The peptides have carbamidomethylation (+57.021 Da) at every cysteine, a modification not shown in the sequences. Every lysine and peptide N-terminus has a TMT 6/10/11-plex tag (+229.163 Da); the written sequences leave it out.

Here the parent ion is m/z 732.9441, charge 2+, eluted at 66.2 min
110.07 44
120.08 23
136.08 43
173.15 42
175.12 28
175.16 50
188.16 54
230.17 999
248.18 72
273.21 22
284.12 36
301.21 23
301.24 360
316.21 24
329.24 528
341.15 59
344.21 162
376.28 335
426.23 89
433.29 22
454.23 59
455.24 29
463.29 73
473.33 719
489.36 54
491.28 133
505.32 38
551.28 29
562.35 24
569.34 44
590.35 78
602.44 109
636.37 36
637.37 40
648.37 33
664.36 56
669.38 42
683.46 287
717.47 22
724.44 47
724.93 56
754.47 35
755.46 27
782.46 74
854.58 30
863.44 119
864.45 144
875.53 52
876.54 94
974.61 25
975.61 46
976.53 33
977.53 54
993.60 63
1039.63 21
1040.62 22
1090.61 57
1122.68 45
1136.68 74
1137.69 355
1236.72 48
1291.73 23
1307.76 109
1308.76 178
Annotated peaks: y(1) 376.28, y(2) 489.36, y(3) 602.44, y(4) 717.47, y(7) 974.61, b(1) 344.21, b(2) 491.28, b(3) 590.35, b(6) 863.44, b(7) 976.53, a(2) 463.29, a(3) 562.35, p-NH3++ 724.44, Imm-F 120.08, cleaved tag 230.17
ID: NFVGTDIIK, 99%
Monoisotopic mass: 1463.8754 Da
Mass error: -1.2 ppm
Matched intensity: 33%
Measured neutral mass: 1463.874 Da
Residues the ladder does not order: G4-T5
Looks chimeric with: VPGEGLPLPK (2+), giving y(2) 473.33, b(5) 669.38, y(4) 683.46, b(6) 782.46, y(8) 1039.63, y(9) 1136.68

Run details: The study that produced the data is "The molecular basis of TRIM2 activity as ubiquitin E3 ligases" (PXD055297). The study covers Homo sapiens and Mus musculus. The sample: method: TMT isobaric labelling, high pH reversed-phase fractionation, nanoLC-MS/MS DDA; fraction: fraction 3. Digested with trypsin. Precursor fragmentation: HCD.